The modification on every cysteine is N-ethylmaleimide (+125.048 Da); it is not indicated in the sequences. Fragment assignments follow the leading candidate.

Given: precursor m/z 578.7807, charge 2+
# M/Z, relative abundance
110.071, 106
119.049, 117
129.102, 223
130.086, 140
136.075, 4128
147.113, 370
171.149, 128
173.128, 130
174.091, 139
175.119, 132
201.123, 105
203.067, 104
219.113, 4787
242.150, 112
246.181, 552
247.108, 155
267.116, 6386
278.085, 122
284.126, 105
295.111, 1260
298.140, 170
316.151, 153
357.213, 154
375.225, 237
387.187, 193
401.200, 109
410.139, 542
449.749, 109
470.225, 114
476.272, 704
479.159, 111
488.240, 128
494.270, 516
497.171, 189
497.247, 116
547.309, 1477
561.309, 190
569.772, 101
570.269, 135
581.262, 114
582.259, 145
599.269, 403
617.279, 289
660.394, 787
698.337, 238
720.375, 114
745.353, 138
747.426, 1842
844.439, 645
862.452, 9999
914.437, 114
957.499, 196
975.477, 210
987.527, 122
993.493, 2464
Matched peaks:
y8 862.452
a2 267.116
imm(Y) 136.075
y9 993.493
y7 747.426
y5 547.309
b2 295.111
y6 660.394
y4 476.272
y8-H2O 844.439
y2 246.181
b3 410.139
y1 147.113
y3 375.225
y1-H2O 129.102
y9-H2O 975.477
int. DSLA 387.187
b4 497.171
int. DSL-H2O 298.140
y3-H2O 357.213
int. DSL 316.151
y1-NH3 130.086
precursor-NH3 2+ 570.269
int. SL-CO 173.128
y9-H2O 2+ 488.240
y9 2+ 497.247
b4-H2O 479.159
int. ATEV 401.200
int. SL 201.123
int. DS 203.067
precursor-H2O 2+ 569.772
Likeliest peptide: YMDSLATEVK 99%
Elemental formula: C50H81N11O18S
Error: -1.1 ppm
Intensity explained: 80%
Measured neutral mass: 1155.547 Da
Order taken from the database: none

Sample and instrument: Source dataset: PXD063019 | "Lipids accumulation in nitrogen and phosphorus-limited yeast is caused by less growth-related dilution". Species in the dataset: Yarrowia lipolytica and Rhodotorula toruloides. Conditions of this sample: strain: IFO0880; material: cells; method: label-free data-dependent acquisition, Orbitrap Fusion Lumos. Digestion: trypsin. The method of fragmentation was HCD.